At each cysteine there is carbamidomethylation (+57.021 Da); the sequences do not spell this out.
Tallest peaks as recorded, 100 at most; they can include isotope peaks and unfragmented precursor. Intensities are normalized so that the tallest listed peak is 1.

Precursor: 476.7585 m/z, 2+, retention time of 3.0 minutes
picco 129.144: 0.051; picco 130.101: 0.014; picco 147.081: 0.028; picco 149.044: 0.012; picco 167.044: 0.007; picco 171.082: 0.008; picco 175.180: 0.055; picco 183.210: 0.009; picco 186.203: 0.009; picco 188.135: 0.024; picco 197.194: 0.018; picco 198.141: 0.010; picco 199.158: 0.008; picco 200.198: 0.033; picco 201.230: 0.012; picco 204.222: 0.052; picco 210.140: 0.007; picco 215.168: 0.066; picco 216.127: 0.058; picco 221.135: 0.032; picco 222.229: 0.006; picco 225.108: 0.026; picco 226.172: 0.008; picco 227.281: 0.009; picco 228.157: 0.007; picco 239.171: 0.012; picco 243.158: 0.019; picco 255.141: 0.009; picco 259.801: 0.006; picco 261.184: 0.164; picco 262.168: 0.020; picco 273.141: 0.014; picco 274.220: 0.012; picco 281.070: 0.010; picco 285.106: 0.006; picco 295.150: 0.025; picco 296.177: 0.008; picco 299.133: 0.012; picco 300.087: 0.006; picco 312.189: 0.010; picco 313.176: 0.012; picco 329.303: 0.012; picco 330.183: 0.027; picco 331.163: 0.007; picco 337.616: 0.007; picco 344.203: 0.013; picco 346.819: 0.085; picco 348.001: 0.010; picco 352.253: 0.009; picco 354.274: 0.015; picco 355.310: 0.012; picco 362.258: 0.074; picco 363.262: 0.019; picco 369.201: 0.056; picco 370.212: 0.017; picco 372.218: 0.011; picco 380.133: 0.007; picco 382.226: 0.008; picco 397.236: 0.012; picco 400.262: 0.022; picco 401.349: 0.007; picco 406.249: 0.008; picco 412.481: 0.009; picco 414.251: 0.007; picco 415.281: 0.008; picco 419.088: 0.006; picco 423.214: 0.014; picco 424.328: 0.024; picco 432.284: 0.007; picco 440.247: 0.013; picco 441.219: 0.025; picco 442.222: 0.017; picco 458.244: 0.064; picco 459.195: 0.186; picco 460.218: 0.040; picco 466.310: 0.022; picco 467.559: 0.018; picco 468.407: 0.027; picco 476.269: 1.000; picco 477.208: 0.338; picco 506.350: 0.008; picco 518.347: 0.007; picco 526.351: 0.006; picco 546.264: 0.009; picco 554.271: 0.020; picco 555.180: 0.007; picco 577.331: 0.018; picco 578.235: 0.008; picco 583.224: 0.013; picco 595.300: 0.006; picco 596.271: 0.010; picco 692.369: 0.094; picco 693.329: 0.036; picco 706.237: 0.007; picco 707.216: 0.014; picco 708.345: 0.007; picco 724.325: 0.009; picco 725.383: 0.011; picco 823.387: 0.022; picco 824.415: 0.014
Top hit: unknown

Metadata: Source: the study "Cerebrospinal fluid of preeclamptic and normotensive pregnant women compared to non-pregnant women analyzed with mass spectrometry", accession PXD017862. The sample was prepared from Homo sapiens. Recorded for this sample: material: cerebrospinal fluid. Protease: trypsin. How were the spectra acquired? On Orbitrap Fusion Lumos, using HCD.